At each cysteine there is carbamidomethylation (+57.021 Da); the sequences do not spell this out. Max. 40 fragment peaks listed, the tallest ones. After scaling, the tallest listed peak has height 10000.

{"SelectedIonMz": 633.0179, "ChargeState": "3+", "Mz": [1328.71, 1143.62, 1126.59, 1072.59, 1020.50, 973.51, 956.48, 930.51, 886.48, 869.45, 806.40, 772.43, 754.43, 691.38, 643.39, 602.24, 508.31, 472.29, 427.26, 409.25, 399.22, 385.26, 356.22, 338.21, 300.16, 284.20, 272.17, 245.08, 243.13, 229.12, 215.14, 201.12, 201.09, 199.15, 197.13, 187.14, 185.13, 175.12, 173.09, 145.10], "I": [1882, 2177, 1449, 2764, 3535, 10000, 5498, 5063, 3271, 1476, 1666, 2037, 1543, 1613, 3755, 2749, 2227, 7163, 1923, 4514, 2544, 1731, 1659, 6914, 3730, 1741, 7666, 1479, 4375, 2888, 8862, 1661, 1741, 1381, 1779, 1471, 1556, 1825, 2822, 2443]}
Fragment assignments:
175.12,y1+
272.17,y2+
385.26,y3+
472.29,y4+
643.39,y5+
772.43,y6+
886.48,y7+
973.51,y8+
1072.59,y9+
1143.62,y10+
243.13,b2+
356.22,b3+
427.26,b4+
754.43,b7+
869.45,y7-NH3+
956.48,y8-NH3+
1126.59,y10-NH3+
338.21,b3-H2O+
409.25,b4-H2O+
508.31,b5-H2O+
215.14,a2+
173.09,int. EA-CO
185.13,int. LA
199.15,int. VV
201.09,int. EA
201.12,int. SL
229.12,int. VE
284.20,int. LAV
300.16,int. VEA
399.22,int. AVVE
Plausible peptides:
* EILAVVEAVSNEK[Carbamyl]SLPR (highly likely)
Mods: carbamylation on K13 | Theoretical neutral mass: 1896.0316 Da | Error: +0.1 ppm | Bond coverage: 13 of 16 | Precursor neutral mass: 1896.032 Da | Residues the ladder does not order: E1-I2, V5-E7

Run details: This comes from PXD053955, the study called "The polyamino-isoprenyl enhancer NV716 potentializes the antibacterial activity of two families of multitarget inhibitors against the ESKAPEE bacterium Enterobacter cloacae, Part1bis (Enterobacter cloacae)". The sample analysed here came from Enterobacter cloacae. Sample details: strain: ATCC 23355; material: cell lysate; extract: streptavidin enrichment of click-labelled proteins. Proteins were subjected to digestion with trypsin. Acquisition was done on Q Exactive Plus. Fragments with a clear isotope pattern were recalculated as singly charged ions.